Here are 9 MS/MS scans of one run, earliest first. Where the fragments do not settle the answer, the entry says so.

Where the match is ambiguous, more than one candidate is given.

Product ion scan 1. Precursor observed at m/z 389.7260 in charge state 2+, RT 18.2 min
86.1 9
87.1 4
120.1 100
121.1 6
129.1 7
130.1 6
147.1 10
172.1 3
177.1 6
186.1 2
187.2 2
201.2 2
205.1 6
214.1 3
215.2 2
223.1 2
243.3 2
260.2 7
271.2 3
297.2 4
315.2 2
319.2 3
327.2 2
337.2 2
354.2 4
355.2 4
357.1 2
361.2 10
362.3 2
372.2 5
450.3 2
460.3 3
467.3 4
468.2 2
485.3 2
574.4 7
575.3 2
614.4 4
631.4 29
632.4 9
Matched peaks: y6 at 631.4; y1 at 147.1; y3 at 361.2; imm(L/I) at 86.1; b6 at 632.4; y1-H2O at 129.1; y2 at 260.2; y5 at 574.4; a2 at 177.1; b2 at 205.1; y4 at 460.3; b3 at 319.2; y5 iso1 at 575.3; y3 iso1 at 362.3
Best candidate: FGNVTLK
Chance of being right: 99%

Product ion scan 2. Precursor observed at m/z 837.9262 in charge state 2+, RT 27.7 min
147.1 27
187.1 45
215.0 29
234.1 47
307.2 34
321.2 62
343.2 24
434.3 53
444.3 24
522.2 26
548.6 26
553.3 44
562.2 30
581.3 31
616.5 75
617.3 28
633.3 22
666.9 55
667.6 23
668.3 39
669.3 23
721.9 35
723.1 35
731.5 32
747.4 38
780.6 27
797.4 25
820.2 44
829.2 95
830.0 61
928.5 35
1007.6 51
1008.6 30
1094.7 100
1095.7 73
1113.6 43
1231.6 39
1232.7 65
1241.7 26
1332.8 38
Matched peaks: y10 at 1094.7; prec-H2O^2 at 829.2; y11^2 at 616.5; y10 iso1 at 1095.7; y3 at 321.2; y12^2 at 666.9; y4 at 434.3; y9 at 1007.6; y2 at 234.1; a2 at 187.1; a5 at 553.3; b10 at 1113.6; b6 at 668.3; y11 at 1231.6; y7 at 747.4; y12 at 1332.8; b8 at 928.5; b5 at 581.3; y5 at 562.2; y9 iso1 at 1008.6; b2 at 215.0; y14^2 at 780.6; y1 at 147.1; b11 at 1241.7; b9^2 at 522.2; b7-H2O at 797.4; b3 at 343.2; b4 at 444.3; y6 at 633.3
Best candidate: DVQTHSFINAQLSSK
Chance of being right: 99%

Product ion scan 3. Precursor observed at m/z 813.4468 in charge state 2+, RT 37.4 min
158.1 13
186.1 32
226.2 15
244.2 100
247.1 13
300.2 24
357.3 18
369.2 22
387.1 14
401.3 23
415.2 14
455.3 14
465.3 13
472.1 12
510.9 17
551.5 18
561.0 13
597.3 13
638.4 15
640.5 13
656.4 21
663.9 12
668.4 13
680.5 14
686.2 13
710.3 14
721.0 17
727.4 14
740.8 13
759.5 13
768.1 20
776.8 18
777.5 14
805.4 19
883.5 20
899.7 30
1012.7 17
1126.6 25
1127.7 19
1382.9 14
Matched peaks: y2 at 244.2; b2 at 186.1; y8 at 899.7; y10 at 1126.6; b3 at 300.2; b4-H2O at 369.2; y10 iso1 at 1127.7; y3 at 357.3; y9 at 1012.7; y13^2 at 721.0; y2-H2O at 226.2; b7-NH3 at 710.3; b4 at 387.1; b7 at 727.4; b13 at 1382.9; b6-NH3 at 597.3; a2 at 158.1; y12^2 at 663.9
Best candidate: NANSINIGDELKIPK
Chance of being right: 99%

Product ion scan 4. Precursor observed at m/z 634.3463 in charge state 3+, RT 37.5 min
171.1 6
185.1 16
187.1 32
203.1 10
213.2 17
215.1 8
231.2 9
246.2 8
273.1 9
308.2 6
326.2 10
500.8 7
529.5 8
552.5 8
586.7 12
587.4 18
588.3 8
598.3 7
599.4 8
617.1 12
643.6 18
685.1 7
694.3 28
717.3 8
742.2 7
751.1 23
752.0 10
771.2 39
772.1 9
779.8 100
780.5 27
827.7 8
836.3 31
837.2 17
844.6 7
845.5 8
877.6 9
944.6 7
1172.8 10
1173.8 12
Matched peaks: y14^2 at 779.8; y15^2 at 836.3; y12^2 at 694.3; y13^2 at 751.1; y11^2 at 643.6; b2-H2O at 213.2; y10^2 at 586.7; b3-H2O at 326.2; y10 at 1172.8; a2 at 203.1; b2 at 231.2; b6-NH3 at 599.4; y2 at 246.2; y9^2 at 529.5; y6 at 717.3; y7 at 845.5; b8 at 844.6; y8 at 944.6; b6-H2O at 598.3; y12-H2O^2 at 685.1
Best candidate: ETIGNTLDLVKENDIVK
Chance of being right: 99%

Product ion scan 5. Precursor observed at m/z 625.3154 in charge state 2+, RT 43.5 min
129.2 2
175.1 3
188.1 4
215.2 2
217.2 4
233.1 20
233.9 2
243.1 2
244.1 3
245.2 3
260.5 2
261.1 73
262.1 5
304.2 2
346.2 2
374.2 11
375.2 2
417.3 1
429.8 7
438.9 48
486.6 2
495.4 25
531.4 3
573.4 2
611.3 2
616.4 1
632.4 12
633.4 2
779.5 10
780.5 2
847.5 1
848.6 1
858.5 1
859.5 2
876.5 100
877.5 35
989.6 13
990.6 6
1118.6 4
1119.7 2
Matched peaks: y7 at 876.5; b2 at 261.1; y7^2 at 438.9; y7 iso1 at 877.5; y8^2 at 495.4; a2 at 233.1; y8 at 989.6; y5 at 632.4; b3 at 374.2; y6 at 779.5; y7-H2O^2 at 429.8; y8 iso1 at 990.6; y9 at 1118.6; y1 at 175.1; y4 at 531.4; b2-NH3 at 244.1; y5 iso1 at 633.4; b3 iso1 at 375.2; y2 at 304.2; y9 iso1 at 1119.7; y6 iso1 at 780.5; b2-H2O at 243.1; a3 at 346.2; y3 at 417.3
Best candidate: MELPFTNIER
Chance of being right: 99%

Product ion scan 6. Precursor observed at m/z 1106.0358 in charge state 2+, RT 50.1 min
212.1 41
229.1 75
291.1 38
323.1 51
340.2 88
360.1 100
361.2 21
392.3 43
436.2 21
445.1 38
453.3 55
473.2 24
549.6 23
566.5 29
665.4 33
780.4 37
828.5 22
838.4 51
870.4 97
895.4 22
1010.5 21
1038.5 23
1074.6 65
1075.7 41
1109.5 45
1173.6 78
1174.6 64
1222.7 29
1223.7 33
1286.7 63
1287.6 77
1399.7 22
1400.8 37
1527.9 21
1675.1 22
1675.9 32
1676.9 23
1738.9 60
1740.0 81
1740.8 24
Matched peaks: b3 at 360.1; y16^2 at 870.4; y16 iso1 at 1740.0; y10 at 1173.6; b2 at 229.1; y9 at 1074.6; y10 iso1 at 1174.6; y11 at 1286.7; y16 at 1738.9; y4 at 392.3; y9 iso1 at 1075.7; y3 at 291.1; b4 at 473.2; b10 at 1038.5; y12 at 1399.7; y14 at 1527.9; b3 iso1 at 361.2
Best candidate: LDMLPNGAIIVDEYM(+15.99)QTSGK
Chance of being right: 99%

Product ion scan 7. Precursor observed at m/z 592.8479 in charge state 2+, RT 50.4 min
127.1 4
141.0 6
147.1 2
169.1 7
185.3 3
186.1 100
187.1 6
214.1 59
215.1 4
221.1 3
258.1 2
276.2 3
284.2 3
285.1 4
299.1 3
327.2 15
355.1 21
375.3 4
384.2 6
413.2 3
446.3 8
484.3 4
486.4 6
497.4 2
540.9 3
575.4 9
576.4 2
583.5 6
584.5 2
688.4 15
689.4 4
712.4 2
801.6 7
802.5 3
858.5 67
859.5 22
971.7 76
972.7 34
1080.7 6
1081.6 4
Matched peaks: a2 at 186.1; y9 at 971.7; y8 at 858.5; b2 at 214.1; y9 iso1 at 972.7; y8 iso1 at 859.5; y6 at 688.4; b3 at 327.2; y5 at 575.4; y4 at 446.3; y7 at 801.6; y9^2 at 486.4; b4 at 384.2; y3 at 375.3; y6 iso1 at 689.4; y2 at 276.2; y7 iso1 at 802.5; y1 at 147.1; y2-H2O at 258.1; b5 at 497.4; y5 iso1 at 576.4
Best candidate: NVIGLLEAVEK
Chance of being right: 99%

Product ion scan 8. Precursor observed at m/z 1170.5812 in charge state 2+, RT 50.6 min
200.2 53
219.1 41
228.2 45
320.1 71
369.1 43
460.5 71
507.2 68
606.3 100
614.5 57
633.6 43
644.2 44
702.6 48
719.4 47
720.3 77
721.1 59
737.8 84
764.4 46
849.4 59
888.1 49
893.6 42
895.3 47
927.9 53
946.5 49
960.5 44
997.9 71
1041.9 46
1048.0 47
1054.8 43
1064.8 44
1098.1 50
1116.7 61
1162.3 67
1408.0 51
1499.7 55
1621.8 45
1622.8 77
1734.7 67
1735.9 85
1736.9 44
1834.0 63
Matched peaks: b6 at 606.3; b5 at 507.2; prec-NH3^2 at 1162.3; y16 at 1734.7; y17 at 1834.0; a2 at 200.2; b7 at 719.4; b2 at 228.2; y15 at 1621.8
Best candidate: NLAAHVIGFTNIDNDGLDGVER
Chance of being right: 60%
Alternatives: something unlisted (40%)

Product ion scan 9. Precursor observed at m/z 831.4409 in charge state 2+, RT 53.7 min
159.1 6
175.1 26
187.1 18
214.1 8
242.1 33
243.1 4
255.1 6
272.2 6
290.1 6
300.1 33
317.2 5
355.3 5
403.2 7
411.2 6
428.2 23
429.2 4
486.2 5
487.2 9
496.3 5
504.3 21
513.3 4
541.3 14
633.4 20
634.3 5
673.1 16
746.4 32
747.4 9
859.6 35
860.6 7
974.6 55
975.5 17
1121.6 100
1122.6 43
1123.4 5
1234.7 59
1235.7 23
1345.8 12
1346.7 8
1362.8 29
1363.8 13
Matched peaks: y9 at 1121.6; y10 at 1234.7; y8 at 974.6; y9 iso1 at 1122.6; y7 at 859.6; b3 at 300.1; y6 at 746.4; y11 at 1362.8; y1 at 175.1; y10 iso1 at 1235.7; b4 at 428.2; y4 at 504.3; y5 at 633.4; b2 at 187.1; y8 iso1 at 975.5; y11-H2O^2 at 673.1; b5 at 541.3; y11 iso1 at 1363.8; y11-NH3 at 1345.8; y6 iso1 at 747.4; y4-NH3 at 487.2; y11-NH3 iso1 at 1346.7; y7 iso1 at 860.6; y3 at 403.2; y2 at 290.1; a2 at 159.1; b4-NH3 at 411.2; y5 iso1 at 634.3; y4-H2O at 486.2; b4 iso1 at 429.2; a5 at 513.3
Best candidate: DAIQLFDIIETLDR
Chance of being right: 99%

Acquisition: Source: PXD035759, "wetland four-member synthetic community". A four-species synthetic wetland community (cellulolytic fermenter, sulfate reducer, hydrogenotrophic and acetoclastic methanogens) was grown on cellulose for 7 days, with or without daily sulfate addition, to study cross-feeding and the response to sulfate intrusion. Conditions of this sample: organism: Ruminiclostridium cellulolyticum + Desulfovibrio vulgaris + Methanospirillum hungatei + Methanosaeta concilii; strain: H10 + Hildenborough + JF-1 + GP6; material: cells (quad-culture cell pellet); medium: modified VM medium with 10 g/L cellulose. The protease used was trypsin. Spectra were acquired by HCD fragmentation; the instrument was LTQ Orbitrap Elite. MS2 resolution: low (0.5 m/z tolerance).